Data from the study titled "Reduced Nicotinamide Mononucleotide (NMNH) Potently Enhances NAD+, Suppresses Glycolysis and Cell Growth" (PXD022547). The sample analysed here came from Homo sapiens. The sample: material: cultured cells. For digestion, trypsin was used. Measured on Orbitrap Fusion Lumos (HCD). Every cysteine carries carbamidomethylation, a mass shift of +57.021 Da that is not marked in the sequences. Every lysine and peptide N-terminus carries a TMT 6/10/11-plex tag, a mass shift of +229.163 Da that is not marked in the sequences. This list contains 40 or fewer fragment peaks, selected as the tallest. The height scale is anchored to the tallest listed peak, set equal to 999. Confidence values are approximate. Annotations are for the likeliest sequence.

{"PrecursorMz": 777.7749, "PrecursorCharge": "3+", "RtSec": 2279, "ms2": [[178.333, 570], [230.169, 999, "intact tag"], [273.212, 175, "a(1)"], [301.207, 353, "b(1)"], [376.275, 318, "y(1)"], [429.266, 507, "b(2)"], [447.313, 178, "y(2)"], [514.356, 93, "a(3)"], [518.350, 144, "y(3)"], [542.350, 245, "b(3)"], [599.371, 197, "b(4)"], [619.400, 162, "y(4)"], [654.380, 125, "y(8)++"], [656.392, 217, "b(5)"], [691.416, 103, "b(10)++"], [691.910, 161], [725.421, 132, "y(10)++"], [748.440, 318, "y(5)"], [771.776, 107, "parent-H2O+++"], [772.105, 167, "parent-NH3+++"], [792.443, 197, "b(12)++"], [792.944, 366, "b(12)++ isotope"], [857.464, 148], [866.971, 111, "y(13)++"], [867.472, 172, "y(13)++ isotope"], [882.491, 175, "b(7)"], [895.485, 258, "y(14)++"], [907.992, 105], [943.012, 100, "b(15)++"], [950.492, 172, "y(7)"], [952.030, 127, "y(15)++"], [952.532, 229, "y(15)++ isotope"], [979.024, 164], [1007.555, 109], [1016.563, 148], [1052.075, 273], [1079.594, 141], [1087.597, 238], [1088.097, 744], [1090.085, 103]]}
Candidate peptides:
1) AQLGGPEAAKSDETAAK, 0.99
Mods: only the fixed ones
Calculated monoisotopic mass: 2330.3050 Da
Mass error: -0.9 ppm
Intensity explained: 69%
Protein's organism: Homo sapiens
Precursor neutral mass: 2330.303 Da
Stretches of unproven order: P6-E7, S11-D12